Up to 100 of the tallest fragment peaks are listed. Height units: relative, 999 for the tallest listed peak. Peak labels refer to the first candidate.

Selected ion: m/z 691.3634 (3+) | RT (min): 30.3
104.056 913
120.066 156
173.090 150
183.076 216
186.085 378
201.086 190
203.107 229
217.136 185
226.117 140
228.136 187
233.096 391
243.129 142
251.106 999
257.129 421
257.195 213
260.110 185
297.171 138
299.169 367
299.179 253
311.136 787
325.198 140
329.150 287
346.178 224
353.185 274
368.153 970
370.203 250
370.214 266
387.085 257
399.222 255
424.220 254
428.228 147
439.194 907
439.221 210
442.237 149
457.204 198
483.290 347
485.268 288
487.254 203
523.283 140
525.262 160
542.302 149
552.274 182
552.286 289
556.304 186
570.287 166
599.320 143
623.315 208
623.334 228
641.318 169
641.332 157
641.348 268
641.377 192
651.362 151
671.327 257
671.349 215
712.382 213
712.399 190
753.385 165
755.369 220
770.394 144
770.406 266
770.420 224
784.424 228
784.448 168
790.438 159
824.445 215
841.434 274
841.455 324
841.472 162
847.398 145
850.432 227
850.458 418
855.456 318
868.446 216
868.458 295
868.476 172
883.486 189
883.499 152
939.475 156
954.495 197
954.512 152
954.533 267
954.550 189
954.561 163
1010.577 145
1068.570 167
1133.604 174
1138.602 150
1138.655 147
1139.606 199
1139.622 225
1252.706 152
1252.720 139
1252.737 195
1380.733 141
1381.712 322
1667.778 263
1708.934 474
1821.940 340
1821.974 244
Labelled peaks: 120.066 (y1), 251.106 (y2), 1133.604 (y10), 201.086 (b2), 329.150 (b3), 457.204 (b5), 570.287 (b6), 641.332 (b7), 755.369 (b8), 868.458 (b9), 939.475 (b10), 641.348 (b13^2+), 790.438 (b16^2+), 1821.974 (b18), 233.096 (y2-H2O), 346.178 (y3-H2O), 183.076 (b2-H2O), 311.136 (b3-H2O), 368.153 (b4-H2O), 439.194 (b5-H2O), 552.274 (b6-H2O), 623.315 (b7-H2O), 850.432 (b9-H2O), 173.090 (a2), 399.222 (internal IAVD)
Sequences that fit: {"EAQGALANIAVDKANLEIMT": "very strong"}
Formula: C88H150N24O31S | Intensity explained: 32% | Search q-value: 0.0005 | Protein's organism: Homo sapiens | Observed mass: 2071.068 Da

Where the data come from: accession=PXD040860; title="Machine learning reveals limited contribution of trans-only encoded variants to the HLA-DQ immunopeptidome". Species: Homo sapiens. Conditions of this sample: run type: fraction series; strain: IHW09090; material: HLA-homozygous B lymphoblastoid cells; medium: RPMI with 15% fetal bovine serum and sodium pyruvate; extract: HLA-DQ-bound peptides (SPVL3 antibody affinity eluate); fraction: RP-HPLC fraction 24. The workflow contained no protease digestion step. Data acquired on TripleTOF 5600.